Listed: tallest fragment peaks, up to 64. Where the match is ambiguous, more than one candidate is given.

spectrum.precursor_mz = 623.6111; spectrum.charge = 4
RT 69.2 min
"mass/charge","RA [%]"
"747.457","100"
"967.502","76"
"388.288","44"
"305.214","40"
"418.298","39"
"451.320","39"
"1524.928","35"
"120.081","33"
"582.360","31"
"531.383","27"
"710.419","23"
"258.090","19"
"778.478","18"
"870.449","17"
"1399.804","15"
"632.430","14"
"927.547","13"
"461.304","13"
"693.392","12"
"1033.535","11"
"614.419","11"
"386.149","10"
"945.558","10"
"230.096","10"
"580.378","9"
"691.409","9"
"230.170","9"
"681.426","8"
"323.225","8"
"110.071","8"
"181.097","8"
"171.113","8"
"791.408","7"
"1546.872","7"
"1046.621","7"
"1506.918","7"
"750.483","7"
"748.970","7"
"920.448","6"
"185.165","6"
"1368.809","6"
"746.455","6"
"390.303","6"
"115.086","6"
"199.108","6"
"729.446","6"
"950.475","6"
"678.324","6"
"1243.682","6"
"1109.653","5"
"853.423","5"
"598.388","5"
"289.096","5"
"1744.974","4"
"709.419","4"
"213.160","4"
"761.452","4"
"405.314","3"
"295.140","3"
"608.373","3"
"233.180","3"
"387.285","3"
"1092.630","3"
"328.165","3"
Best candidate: (+304.21)-LITDPTFK(+304.21)PC(+57.02)QMK(+304.21)
Certainty: confident
Also possible: nothing close
Modifications: a TMTpro tag on the N-terminus, a TMTpro tag on K8, carbamidomethylation on C10 and a TMTpro tag on K13 | Calculated mass: 2490.4160 Da | Precursor mass error: -0.3 ppm | Matched intensity: 76% | Cleavages seen: 11 of 12 | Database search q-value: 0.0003 | Source protein: Presequence protease, mitochondrial (Pitrm1, A0A0G2K6D5) | Protein positions: 840-852 | Observed mass: 2490.415 Da | Residues whose order the peaks leave open: P5-T6
Fragment assignments: 451.32 y1; 582.36 y2; 710.42 y3; 870.45 y4; 967.50 y5; 1399.80 y6; 1546.87 y7; 1744.97 y9; 418.30 b1; 531.38 b2; 632.43 b3; 747.46 b4; 945.56 b6; 1092.63 b7; 1524.93 b8; 693.39 y3-NH3; 853.42 y4-NH3; 950.48 y5-NH3; 614.42 b3-H2O; 729.45 b4-H2O; 927.55 b6-H2O; 1506.92 b8-H2O; 390.30 a1; 171.11 int PT-CO; 181.10 int PT-H2O; 199.11 int PT; 230.10 int PC(+57.02)-CO; 258.09 int PC(+57.02); 289.10 int C(+57.02)Q; 386.15 int PC(+57.02)Q; 580.38 int FK(+304.21); 681.43 int TFK(+304.21); 778.48 int PTFK(+304.21); 120.08 imm(F); 305.21 whole tag

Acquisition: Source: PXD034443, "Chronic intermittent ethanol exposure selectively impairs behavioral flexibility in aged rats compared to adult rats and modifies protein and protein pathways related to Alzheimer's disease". Sample organism: Rattus norvegicus. Sample conditions: material: hippocampus; time: young adult (8 weeks old at start); tmt mix: ethanol gavage and water gavage rats; fraction: 19. Protease for the digest: trypsin. The instrument used was Q Exactive HF.